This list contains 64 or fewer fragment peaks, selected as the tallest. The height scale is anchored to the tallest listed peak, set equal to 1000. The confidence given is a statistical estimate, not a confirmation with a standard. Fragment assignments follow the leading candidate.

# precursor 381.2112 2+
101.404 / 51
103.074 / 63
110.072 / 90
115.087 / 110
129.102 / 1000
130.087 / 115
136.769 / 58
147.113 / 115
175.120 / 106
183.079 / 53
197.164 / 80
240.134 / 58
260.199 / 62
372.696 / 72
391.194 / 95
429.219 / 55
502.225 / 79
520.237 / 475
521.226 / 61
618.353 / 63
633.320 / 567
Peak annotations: [(147.113, "y(1) +K"), (260.199, "y(2) +L"), (633.320, "y(6)"), (502.225, "b(5)"), (129.102, "y(1)-H2O"), (130.087, "y(1)-NH3"), (372.696, "p-NH3++")]
Ranked matches:
- KGNDSLK (0.90)
Calculated monoisotopic mass: 760.4079 Da | Precursor mass error: -0.1 ppm | Intensity explained: 59% | Bonds covered: 3 of 6 | Protein: Gamma-aminobutyric acid receptor subunit rho-1 (GABRR1, P24046) | Species: Homo sapiens

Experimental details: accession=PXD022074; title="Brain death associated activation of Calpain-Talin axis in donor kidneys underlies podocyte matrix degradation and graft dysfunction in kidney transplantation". The biological material was derived from Homo sapiens. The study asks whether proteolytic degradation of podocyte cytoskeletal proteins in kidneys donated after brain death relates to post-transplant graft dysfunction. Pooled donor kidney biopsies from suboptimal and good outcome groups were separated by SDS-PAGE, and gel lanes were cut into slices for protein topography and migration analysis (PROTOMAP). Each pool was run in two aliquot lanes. The sample: run type: fraction series; material: kidney cortex biopsy, pooled; fraction: gel slice 04. Protein digestion was performed with trypsin. The measurements were made on Q Exactive HF.